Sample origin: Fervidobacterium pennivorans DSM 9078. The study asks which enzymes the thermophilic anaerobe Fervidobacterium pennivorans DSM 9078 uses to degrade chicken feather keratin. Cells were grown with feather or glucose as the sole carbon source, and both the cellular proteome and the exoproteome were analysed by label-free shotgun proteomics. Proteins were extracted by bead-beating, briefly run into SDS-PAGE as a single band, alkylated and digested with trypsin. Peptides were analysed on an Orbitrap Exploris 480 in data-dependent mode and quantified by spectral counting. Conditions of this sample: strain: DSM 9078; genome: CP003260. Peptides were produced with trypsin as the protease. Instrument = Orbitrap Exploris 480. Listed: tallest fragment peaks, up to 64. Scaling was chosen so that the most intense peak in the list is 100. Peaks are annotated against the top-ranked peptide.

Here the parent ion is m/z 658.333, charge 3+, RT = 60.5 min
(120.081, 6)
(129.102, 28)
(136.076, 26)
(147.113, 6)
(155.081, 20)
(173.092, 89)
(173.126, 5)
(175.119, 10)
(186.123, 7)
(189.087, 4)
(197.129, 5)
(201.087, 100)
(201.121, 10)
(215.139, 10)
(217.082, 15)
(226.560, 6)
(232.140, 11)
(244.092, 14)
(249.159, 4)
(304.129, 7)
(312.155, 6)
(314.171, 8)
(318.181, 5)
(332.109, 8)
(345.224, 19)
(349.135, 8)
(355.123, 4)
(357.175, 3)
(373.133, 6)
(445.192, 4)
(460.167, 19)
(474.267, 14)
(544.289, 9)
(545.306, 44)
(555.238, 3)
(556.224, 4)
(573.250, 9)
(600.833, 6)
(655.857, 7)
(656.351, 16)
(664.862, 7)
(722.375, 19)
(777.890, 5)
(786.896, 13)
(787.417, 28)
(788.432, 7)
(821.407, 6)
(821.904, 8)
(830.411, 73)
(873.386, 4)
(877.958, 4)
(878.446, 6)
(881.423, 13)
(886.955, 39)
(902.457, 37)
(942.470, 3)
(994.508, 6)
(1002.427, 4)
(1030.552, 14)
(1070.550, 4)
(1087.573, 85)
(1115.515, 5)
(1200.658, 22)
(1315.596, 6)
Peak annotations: b2 (201.087), a2 (173.092), y10 (1087.573), y15(2+) (830.411), y5 (545.306), y16(2+) (886.955), y8 (902.457), y11 (1200.658), y3 (345.224), y13(2+) (722.375), internal SEDQ (460.167), y12-17(2+) (656.351), internal SE (217.082), y4 (474.267), y9 (1030.552), internal DQ (244.092), y14(2+) (786.896), y2 (232.140), y1 (175.119), internal IS (201.121), y10(2+) (544.289), b3 (314.171), internal SED (332.109), y15-17(2+) (821.904), y12(2+) (664.862), internal GK (186.123), y12-18(2+) (655.857), b12 (1315.596), y15-18(2+) (821.407), y11(2+) (600.833), internal EDQ (373.133), y16-17(2+) (878.446), y14-18(2+) (777.890), internal EDQ-18 (355.123), internal SE-28 (189.087), internal ISED (445.192), y10-17 (1070.550), y17-18(2+) (942.470), internal DQI (357.175)
Call: AEISEDQIGKDEIAELGR (50%) or AEISEDQLGKDEIAELGR (50%)
Mass alone cannot separate the I and L versions.